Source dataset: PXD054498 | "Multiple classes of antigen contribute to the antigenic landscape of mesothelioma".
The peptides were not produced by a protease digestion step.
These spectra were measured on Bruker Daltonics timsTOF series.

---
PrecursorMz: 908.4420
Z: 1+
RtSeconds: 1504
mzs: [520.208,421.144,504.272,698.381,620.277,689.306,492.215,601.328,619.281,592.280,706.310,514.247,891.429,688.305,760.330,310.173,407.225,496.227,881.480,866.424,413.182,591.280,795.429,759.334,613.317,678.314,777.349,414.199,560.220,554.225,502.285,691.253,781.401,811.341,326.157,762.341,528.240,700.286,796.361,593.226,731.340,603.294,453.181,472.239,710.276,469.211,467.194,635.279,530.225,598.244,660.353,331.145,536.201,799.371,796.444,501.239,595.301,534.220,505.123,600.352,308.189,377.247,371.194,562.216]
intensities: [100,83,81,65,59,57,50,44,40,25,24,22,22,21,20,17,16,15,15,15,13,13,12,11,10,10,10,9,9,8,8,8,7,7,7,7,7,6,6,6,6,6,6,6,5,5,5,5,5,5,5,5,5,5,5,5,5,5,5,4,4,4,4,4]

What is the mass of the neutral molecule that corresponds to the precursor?
907.435 Da, where the mass equals 1 times (m/z − 1.00728).

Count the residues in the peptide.
The peptide has 9 residues.

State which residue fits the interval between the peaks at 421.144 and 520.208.
A difference of 99.064 is observed; it matches valine (V), residue mass 99.068.

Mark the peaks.
b5 (520.208); b4 (421.144); a5 (492.215); b6 (619.281); b7 (706.310); b7-H2O (688.305); a6 (591.280); b8-H2O (759.334); a7 (678.314); b8 (777.349); y7 (660.353); int(GDVV) (371.194)

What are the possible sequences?
(-17.03)-QHGDVVSAI
Match confidence: 0.99

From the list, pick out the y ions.
y7.

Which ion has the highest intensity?
The peak at m/z 520.208 is the ion b5, which here means the first 5 residues (QHGDV), charge 1+.